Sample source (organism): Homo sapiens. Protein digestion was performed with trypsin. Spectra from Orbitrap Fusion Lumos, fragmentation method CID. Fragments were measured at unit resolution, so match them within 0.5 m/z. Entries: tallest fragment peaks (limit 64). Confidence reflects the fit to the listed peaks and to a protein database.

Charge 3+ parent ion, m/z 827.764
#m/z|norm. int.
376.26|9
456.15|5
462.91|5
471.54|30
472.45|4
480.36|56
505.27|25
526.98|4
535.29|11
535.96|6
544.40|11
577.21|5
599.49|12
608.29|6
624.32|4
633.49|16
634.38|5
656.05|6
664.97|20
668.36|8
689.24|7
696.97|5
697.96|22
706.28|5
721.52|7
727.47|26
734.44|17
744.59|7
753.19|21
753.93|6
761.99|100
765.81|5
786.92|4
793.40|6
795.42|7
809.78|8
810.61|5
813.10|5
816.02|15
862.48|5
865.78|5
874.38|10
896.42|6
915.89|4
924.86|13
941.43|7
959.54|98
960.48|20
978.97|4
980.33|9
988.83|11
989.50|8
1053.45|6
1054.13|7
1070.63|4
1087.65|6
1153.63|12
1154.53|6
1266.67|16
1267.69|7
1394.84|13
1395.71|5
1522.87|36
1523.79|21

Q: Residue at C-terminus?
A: Lysine (K).

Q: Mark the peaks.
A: y1 at 376.26, y6²⁺ at 480.36, y2 at 505.27, y7²⁺ at 544.40, y3 at 633.49, y3 iso1 at 634.38, y9-H2O²⁺ at 656.05, y9²⁺ at 664.97, b6 at 668.36, b12²⁺ at 697.96, y16³⁺ at 727.47, y4 at 734.44, b13-H2O²⁺ at 753.19, b13²⁺ at 761.99, y11²⁺ at 793.40, y5 at 862.48, b15²⁺ at 874.38, b8 at 896.42, b16²⁺ at 924.86, y6 at 959.54, y6 iso1 at 960.48, b17-H2O²⁺ at 980.33, b17²⁺ at 988.83, y7-NH3 at 1070.63, y7 at 1087.65, b10 at 1153.63, b10 iso1 at 1154.53, b11 at 1266.67, b11 iso1 at 1267.69, b12 at 1394.84, b12 iso1 at 1395.71, b13 at 1522.87, b13 iso1 at 1523.79

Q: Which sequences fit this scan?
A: {"ADDPLRLDQELQQPQTQEK[TMT6plex]": "99%"}